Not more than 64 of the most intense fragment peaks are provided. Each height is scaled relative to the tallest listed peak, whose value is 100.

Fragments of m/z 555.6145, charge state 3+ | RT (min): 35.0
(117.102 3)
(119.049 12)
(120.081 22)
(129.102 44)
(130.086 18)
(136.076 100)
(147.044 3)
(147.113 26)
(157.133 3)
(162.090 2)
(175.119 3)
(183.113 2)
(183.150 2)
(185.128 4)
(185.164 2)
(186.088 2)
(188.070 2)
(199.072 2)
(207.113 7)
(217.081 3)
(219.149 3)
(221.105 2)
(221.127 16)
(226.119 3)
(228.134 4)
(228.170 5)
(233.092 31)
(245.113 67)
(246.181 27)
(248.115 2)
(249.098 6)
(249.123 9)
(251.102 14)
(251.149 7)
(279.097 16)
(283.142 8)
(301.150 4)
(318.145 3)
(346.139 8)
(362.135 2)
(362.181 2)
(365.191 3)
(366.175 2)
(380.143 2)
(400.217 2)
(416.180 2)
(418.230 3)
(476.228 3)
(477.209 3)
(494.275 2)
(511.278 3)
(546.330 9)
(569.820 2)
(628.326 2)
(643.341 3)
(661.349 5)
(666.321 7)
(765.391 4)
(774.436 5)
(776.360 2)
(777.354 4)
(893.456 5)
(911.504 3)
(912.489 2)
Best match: YDTFVQHLDKGDVK
ID confidence: confident
Runners-up: none
Modifications: none
Molecular formula: C75H113N19O24
Monoisotopic mass: 1663.8206 Da
Precursor error: +0.7 ppm
Explained intensity: 63%
Cleavages seen: 10 of 13
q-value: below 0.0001
Taxon: Priestia megaterium
Annotated peaks: 147.11 y1; 246.18 y2; 418.23 y4; 546.33 y5; 661.35 y6; 774.44 y7; 911.50 y8; 569.82 y10++; 643.34 y11++; 279.10 b2; 380.14 b3; 129.10 y1-H2O; 130.09 y1-NH3; 228.17 y2-H2O; 400.22 y4-H2O; 511.28 y9-H2O++; 362.14 b3-H2O; 251.10 a2; 199.07 int(DT-H2O); 217.08 int(DT); 221.13 int(TF-CO); 228.13 int(VQ); 249.12 int(TF); 251.15 int(HL); 301.15 int(DKG); 365.19 int(VQH); 366.18 int(HLD); 416.18 int(DKGD); 494.28 int(HLDK); 120.08 immonium F; 136.08 immonium Y

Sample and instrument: organism=Priestia megaterium NBRC 15308 = ATCC 14581. The sample: strain: NBRC 15308 (ATCC 14581). Peptides were produced with trypsin as the protease. For these measurements the instrument was Q Exactive.